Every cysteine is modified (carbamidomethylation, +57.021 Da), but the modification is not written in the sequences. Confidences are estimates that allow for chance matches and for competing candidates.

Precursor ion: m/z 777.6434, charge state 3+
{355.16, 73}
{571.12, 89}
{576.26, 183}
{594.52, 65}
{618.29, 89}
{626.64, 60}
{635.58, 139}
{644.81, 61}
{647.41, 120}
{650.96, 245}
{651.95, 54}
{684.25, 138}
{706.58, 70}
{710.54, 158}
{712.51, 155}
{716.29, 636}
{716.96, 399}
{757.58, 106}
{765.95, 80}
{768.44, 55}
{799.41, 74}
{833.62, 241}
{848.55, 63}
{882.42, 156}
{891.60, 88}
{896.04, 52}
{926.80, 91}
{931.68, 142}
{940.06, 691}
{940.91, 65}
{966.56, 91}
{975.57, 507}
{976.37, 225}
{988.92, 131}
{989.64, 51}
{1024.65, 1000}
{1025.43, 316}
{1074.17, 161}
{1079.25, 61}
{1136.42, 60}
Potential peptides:
* ALVADS[Phospho]T[Phospho]DEEQEHVAGASGER - 85%
* ALVADS[Phospho]TDEEQEHVAGAS[Phospho]GER - 5%
Positional isomers that this scan does not fully resolve.
Chemical formula: C87H141N27O44P2
Theoretical neutral mass: 2329.9101 Da
Error: -0.7 ppm
Explained intensity: 49%
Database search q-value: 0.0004
Order not shown by the fragments: A1-L2, S6-T7, D8-E9, Q11-V14, G16-E20
Fragment annotation (top candidate):
{355.16, 73} = b4
{571.12, 89} = y11++
{576.26, 183} = y6
{594.52, 65} = none
{618.29, 89} = none
{626.64, 60} = none
{635.58, 139} = y12++
{644.81, 61} = none
{647.41, 120} = y7
{650.96, 245} = none
{651.95, 54} = none
{684.25, 138} = none
{706.58, 70} = none
{710.54, 158} = none
{712.51, 155} = none
{716.29, 636} = none
{716.96, 399} = none
{757.58, 106} = y14++
{765.95, 80} = none
{768.44, 55} = none
{799.41, 74} = none
{833.62, 241} = none
{848.55, 63} = none
{882.42, 156} = y16-H3PO4++
{891.60, 88} = none
{896.04, 52} = none
{926.80, 91} = none
{931.68, 142} = y16++
{940.06, 691} = y17-H3PO4++
{940.91, 65} = none
{966.56, 91} = none
{975.57, 507} = y18-H3PO4++
{976.37, 225} = none
{988.92, 131} = y17++
{989.64, 51} = none
{1024.65, 1000} = y18++
{1025.43, 316} = none
{1074.17, 161} = y19++
{1079.25, 61} = b20++
{1136.42, 60} = none

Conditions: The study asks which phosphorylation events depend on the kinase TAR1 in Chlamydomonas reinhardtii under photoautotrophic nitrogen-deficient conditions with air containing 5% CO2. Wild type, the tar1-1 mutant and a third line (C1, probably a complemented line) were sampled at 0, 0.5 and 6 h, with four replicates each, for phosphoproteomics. The digestion used trypsin. MS used: LTQ Orbitrap. Low-resolution MS/MS; allow 0.5 m/z on fragment masses.